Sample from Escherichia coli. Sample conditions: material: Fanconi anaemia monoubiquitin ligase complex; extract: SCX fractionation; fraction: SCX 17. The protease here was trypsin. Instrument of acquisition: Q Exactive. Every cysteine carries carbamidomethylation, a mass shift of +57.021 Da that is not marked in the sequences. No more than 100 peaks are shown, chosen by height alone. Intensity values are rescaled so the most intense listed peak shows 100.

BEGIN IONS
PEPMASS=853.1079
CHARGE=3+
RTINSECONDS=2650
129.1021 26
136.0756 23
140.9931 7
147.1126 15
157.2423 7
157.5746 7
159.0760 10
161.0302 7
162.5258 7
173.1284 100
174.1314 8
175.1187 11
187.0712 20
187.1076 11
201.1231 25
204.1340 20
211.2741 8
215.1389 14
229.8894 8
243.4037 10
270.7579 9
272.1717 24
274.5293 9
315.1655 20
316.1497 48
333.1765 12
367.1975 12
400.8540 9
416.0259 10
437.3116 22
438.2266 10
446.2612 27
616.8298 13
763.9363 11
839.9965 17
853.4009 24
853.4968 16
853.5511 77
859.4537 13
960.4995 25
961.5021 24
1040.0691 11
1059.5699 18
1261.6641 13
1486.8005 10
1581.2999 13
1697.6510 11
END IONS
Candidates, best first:
1. SIDVKDKSLYM[Oxidation]TTVTADNILEGK | 0.90
Mods: oxidation on M11 | Calculated monoisotopic mass: 2556.2993 Da | Precursor mass error: +1.0 ppm | Backbone bonds with an ion: 10 of 22 | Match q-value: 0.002 | Protein match: Galactofuranose-binding protein YtfQ (ytfQ, P39325) | Observed mass: 2556.302 Da | Order not shown by the fragments: S1-I2, V4-M11, A16-I19
Annotated peaks: 173.1284 a2 | 316.1497 b3 | 446.2612 y4 | 129.1021 y1-H2O | 201.1231 b2 | 960.4995 y9 | 961.5021 y9 13C | 136.0756 imm Y | 187.0712 int AD | 204.1340 y2 | 315.1655 y3-H2O | 1059.5699 y10 | 147.1126 y1 | 859.4537 y8 | 1261.6641 y12 | 333.1765 y3 | 187.1076 y2-NH3 | 159.0760 int AD-CO | 174.1314 a2 13C